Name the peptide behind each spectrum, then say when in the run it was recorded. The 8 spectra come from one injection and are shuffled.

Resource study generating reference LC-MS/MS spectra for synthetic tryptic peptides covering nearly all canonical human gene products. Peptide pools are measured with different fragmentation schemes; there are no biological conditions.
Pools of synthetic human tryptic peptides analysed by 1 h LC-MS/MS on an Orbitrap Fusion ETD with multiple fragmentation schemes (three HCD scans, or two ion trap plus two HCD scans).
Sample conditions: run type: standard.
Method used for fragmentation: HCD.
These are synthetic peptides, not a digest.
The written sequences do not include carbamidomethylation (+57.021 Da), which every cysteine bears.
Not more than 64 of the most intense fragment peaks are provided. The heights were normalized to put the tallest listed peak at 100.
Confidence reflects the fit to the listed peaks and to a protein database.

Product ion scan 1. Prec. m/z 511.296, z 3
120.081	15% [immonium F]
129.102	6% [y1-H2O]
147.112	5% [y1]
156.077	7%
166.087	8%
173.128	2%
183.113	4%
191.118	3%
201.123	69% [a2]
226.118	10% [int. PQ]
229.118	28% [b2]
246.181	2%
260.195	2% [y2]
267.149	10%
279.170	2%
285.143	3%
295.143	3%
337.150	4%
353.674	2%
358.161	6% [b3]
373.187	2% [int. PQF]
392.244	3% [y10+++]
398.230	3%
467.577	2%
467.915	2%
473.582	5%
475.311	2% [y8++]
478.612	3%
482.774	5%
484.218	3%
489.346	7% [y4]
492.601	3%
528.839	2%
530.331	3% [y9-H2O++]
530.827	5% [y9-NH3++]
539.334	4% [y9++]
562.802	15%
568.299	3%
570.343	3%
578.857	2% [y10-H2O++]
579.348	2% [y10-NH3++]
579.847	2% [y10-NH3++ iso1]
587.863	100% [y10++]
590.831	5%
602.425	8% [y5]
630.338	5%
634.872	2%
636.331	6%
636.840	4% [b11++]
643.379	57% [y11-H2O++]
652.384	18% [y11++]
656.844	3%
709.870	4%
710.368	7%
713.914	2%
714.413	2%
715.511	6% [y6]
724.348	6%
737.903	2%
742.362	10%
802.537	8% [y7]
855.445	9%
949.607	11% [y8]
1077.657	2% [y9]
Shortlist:
1. DLEPQFSIITKLK 99%
RT: 47.0 min

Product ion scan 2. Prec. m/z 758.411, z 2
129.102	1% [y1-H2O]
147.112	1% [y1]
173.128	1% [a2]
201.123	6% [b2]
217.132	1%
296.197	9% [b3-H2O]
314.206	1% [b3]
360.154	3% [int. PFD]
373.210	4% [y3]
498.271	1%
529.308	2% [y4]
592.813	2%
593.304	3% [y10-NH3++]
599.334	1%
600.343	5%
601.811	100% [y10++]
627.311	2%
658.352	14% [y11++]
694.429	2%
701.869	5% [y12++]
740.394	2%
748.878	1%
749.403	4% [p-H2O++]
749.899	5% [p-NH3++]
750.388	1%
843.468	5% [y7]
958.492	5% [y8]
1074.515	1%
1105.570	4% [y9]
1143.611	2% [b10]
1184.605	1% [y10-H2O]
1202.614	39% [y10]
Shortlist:
1. ISIPFDSNLRPEK 99%
RT: 38.9 min

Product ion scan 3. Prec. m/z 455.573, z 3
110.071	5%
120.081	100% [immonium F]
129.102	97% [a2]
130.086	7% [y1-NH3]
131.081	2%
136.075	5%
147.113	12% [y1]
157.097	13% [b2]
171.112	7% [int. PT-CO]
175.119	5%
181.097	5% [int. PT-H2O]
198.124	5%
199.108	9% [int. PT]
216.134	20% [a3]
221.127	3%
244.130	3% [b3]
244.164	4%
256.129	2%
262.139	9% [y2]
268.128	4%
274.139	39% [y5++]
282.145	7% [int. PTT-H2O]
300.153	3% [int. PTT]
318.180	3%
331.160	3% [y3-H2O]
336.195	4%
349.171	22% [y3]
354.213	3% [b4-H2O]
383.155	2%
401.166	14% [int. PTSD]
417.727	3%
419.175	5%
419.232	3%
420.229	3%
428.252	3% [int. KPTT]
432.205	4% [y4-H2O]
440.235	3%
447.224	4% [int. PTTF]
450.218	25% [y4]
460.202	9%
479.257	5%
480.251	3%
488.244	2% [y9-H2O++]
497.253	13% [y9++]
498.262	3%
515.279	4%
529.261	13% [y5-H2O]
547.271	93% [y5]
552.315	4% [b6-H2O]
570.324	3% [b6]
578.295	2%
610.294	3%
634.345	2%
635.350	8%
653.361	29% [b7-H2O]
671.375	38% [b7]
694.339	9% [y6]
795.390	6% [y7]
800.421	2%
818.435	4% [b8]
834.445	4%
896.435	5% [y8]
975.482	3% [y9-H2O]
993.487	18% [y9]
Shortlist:
1. GVSKPTTFPTSDK 99%
RT: 20.8 min

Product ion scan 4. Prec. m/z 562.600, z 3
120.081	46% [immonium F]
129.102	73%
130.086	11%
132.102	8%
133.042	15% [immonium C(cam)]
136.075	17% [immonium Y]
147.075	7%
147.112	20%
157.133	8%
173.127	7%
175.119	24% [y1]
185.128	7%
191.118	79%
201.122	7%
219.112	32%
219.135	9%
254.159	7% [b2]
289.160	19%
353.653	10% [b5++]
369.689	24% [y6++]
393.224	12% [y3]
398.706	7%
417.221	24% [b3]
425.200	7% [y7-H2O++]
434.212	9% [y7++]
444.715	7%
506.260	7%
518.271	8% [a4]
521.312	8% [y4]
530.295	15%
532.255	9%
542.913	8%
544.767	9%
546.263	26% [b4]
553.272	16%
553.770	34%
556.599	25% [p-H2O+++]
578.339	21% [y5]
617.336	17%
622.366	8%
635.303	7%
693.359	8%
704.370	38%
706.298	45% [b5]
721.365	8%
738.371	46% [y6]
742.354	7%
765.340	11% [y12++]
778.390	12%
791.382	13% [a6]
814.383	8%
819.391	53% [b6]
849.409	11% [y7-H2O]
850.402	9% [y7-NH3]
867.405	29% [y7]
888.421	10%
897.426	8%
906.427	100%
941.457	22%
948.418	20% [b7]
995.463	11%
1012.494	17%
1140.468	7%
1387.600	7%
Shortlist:
1. RPYECIECGKAFR 99%
RT: 23.3 min

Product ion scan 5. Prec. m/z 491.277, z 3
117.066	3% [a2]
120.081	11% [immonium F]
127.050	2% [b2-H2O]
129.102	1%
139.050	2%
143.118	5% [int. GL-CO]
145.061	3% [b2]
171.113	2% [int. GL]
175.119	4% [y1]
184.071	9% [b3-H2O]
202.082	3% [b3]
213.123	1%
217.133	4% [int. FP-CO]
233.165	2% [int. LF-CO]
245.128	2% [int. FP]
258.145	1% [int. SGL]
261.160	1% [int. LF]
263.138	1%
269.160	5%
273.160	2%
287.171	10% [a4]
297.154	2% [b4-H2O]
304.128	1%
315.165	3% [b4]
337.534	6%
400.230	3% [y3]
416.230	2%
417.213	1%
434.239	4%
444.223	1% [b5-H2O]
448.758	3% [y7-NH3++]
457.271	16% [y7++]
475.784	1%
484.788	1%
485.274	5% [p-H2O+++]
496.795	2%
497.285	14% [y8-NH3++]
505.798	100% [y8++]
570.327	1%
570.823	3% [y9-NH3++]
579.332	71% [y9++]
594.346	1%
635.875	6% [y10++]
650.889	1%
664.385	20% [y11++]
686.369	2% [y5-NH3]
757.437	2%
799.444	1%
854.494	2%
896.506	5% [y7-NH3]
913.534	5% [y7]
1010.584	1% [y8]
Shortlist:
1. GSGLFPPLFRPQR 99%
RT: 45.1 min

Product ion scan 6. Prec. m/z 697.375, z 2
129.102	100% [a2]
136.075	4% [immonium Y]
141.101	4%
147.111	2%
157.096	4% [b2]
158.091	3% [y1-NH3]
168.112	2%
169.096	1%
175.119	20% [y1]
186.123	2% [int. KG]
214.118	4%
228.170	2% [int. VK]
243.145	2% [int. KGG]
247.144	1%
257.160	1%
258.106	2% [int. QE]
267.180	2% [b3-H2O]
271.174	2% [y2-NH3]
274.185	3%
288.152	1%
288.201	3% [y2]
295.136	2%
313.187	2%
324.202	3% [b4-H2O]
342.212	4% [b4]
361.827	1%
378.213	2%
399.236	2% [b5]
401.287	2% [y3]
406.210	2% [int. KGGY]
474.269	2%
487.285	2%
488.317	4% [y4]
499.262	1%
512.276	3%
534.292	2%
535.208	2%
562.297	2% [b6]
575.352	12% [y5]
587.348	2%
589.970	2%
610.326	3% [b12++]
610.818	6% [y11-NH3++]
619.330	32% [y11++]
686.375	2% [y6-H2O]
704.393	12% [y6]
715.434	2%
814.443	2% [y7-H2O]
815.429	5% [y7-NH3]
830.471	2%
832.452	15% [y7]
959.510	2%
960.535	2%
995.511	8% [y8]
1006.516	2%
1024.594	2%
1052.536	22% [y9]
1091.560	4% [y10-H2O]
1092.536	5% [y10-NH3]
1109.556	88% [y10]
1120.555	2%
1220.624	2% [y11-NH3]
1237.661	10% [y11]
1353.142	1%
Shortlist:
1. GVKGGYQESSLLR 99%
RT: 26.0 min

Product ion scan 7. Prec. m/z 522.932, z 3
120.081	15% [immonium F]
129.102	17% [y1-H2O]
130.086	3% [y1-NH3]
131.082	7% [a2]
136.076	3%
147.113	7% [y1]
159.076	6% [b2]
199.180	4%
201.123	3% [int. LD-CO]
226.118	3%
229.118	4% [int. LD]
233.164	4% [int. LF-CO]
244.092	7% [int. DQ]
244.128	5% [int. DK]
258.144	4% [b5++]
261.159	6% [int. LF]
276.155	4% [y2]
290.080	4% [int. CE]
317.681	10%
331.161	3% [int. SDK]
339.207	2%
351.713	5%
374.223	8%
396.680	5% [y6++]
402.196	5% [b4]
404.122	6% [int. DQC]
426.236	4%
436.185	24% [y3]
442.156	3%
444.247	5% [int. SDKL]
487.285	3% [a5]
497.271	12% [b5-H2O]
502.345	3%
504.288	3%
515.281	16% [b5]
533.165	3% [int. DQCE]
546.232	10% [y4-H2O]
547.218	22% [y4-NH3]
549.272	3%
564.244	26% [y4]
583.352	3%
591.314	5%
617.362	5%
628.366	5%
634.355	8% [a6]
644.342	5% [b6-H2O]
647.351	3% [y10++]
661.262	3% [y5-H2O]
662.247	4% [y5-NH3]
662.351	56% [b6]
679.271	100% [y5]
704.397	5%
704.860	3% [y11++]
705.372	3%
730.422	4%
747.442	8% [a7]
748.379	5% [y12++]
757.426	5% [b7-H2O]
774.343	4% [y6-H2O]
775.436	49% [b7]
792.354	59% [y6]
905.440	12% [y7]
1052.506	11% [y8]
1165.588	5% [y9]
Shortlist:
1. ASDKLFLLDQCEK 99%
RT: 37.3 min

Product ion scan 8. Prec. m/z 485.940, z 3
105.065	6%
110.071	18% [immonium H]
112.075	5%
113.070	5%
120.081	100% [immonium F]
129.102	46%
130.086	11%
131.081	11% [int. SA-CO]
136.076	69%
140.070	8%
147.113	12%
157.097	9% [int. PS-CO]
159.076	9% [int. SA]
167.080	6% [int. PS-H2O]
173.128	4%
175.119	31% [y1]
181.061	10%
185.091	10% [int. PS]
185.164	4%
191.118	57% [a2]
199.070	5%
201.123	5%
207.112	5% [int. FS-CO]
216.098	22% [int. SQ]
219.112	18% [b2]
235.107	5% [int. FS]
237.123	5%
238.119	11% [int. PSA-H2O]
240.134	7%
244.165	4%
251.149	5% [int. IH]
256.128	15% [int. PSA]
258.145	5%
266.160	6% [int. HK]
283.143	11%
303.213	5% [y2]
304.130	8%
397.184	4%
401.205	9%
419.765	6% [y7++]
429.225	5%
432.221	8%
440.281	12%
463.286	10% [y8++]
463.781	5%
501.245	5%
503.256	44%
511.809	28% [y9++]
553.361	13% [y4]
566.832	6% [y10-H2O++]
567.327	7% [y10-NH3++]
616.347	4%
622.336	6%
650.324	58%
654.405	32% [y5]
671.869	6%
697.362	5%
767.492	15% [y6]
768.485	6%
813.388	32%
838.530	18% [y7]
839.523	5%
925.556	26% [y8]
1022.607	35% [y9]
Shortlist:
1. AFSQPSALTIHKR 99%
RT: 24.1 min